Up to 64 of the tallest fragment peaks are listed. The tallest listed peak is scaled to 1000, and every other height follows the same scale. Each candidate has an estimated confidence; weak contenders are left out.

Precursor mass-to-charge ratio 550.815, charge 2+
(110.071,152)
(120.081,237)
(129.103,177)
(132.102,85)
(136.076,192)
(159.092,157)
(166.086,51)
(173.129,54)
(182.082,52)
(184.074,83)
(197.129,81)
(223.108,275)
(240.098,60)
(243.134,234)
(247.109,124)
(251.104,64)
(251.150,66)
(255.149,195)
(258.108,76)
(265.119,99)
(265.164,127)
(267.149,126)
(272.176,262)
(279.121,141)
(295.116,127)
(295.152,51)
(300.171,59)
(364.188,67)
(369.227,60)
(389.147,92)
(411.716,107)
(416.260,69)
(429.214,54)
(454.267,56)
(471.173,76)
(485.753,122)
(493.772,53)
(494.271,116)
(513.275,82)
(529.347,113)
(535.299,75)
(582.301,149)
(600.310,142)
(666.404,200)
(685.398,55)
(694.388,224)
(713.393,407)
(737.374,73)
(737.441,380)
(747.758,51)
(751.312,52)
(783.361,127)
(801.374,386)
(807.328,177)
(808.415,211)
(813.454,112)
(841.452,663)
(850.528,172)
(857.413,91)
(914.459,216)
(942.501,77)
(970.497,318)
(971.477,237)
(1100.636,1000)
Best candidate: SYIAHLRQI
Match confidence: favoured, 75%
Could also be: SYIAHLRQL, outside chance, 25%
Precursor neutral mass: 1099.615 Da
Annotated peaks, taking the likeliest candidate: 132.102 y(1); 416.260 y(3); 529.347 y(4); 666.404 y(5); 737.441 y(6); 369.227 y(6)^2; 850.528 y(7); 251.104 b(2); 364.188 b(3); 243.134 y(2)-NH3; 223.108 a(2); 110.071 immonium H; 136.076 immonium Y

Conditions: The sample derives from Homo sapiens. Conditions of this sample: material: primary tumor tissue (colon); clinical group: mucinous adenocarcinoma; extract: HLA class I peptides (W6/32 immunoprecipitation). No protease digestion was performed before the peptides were measured. The experiment used Orbitrap Ascend as its mass spectrometer.